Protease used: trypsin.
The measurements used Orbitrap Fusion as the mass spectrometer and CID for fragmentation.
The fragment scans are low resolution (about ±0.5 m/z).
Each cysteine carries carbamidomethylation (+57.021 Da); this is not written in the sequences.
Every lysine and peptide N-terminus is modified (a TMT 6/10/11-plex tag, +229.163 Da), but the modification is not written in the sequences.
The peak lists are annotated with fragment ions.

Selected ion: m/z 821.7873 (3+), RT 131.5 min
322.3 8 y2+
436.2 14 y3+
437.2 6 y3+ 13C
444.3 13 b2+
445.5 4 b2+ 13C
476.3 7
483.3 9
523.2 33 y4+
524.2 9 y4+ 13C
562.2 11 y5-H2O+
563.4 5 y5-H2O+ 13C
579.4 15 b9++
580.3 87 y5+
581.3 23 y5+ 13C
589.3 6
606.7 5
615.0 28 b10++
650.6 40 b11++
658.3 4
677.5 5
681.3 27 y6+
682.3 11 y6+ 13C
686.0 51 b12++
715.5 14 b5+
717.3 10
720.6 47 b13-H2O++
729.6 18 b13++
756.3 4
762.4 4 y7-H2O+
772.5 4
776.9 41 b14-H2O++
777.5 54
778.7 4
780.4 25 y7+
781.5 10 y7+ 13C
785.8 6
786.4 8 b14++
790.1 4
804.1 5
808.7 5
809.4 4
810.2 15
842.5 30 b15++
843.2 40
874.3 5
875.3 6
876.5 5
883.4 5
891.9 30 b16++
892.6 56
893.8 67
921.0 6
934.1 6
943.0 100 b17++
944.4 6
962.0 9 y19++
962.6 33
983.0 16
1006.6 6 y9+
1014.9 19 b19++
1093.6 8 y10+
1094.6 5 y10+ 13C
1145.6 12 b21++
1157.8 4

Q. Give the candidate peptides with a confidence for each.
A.
  LTPSSSNQLAAASIIVTGSNFR [firm]

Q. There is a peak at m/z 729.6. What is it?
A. At m/z 729.6: b13++, corresponding to the first 13 residues (LTPSSSNQLAAAS), charge 2+.

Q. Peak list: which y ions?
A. y2, y3, y4, y5, y6, y7, y9, y10 and y19.

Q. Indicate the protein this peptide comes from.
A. Pol polyprotein (PAPYR_8380, A0ABQ8UCA0), residues 2310 to 2331 (not unique: other genes encoding it, 1).

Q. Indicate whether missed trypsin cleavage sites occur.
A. No site was missed.